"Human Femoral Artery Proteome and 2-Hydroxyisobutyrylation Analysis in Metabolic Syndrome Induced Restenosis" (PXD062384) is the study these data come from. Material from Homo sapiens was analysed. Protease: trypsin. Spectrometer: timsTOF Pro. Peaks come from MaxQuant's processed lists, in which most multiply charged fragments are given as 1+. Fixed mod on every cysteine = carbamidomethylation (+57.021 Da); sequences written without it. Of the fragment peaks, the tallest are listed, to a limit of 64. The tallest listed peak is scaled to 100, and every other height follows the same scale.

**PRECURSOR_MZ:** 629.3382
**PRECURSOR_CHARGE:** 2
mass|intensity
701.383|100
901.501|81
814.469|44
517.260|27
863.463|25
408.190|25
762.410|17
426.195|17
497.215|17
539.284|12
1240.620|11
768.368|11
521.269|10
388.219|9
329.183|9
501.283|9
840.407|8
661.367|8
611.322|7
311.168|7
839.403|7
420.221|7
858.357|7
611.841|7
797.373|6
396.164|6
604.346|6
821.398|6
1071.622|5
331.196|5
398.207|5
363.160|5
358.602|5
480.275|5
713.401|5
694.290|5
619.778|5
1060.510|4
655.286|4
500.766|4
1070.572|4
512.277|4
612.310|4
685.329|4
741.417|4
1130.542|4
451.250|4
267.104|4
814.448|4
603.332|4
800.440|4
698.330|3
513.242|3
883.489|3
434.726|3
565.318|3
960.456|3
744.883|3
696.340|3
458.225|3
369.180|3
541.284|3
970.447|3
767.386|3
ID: EGGLSLAIEGPSK
Estimated probability: 99%
Alternatives: n/a
Molecular formula: C54H92N14O20
Calculated monoisotopic mass: 1256.6612 Da
Share of listed intensity explained: 49%
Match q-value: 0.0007
Source protein: Filamin-A (FLNA, P21333)
Organism: Homo sapiens
Neutral mass: 1256.662 Da
Specificity: one end was not made by the enzyme
Residues the ladder does not order: E1-G2, G3-L4, A7-I8, P11-K13
Fragment assignments: [(331.196, "y3"), (388.219, "y4"), (426.195, "b5-H2O"), (451.250, "y9++"), (517.260, "y5"), (539.284, "b6-H2O"), (701.383, "y7"), (741.417, "b8"), (814.469, "y8"), (883.489, "y9-H2O"), (901.501, "y9"), (1071.622, "y11")]